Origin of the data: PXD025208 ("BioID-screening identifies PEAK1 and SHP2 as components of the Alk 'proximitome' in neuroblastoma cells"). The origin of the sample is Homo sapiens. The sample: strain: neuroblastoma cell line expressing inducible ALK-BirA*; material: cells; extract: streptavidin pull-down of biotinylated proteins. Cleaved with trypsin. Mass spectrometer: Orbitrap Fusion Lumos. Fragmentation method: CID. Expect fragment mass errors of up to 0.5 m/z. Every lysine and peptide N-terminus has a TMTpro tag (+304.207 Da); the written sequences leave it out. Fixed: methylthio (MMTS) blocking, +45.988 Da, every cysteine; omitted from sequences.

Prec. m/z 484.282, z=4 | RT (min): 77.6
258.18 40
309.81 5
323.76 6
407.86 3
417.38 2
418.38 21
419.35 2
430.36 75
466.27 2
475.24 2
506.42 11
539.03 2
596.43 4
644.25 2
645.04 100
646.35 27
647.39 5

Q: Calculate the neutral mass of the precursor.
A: 1933.099 Da; that is (m/z − 1.00728) times 4.

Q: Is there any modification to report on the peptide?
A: No, there is none to report.

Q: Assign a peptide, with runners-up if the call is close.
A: IPMPDFDLHLK
ID confidence: firm

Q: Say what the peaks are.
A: 407.86: y4 2+ | 539.03: y6 2+ | 596.43: y7 2+ | 645.04: y8 2+ | 506.42: y10 3+ | 418.38: b1 | 258.18: b2 2+ | 646.35: b3 | 323.76: b3 2+ | 419.35: b1 iso1 | 647.39: b3 iso1

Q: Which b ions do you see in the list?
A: b1, b2 and b3.

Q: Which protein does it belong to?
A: Neuroblast differentiation-associated protein AHNAK (AHNAK, Q09666), residues 2963 to 2973.

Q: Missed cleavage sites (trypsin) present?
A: None present.

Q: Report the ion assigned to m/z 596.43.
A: m/z 596.43 is assigned as y7 2+, that is, the last 7 residues (DFDLHLK), charge 2+.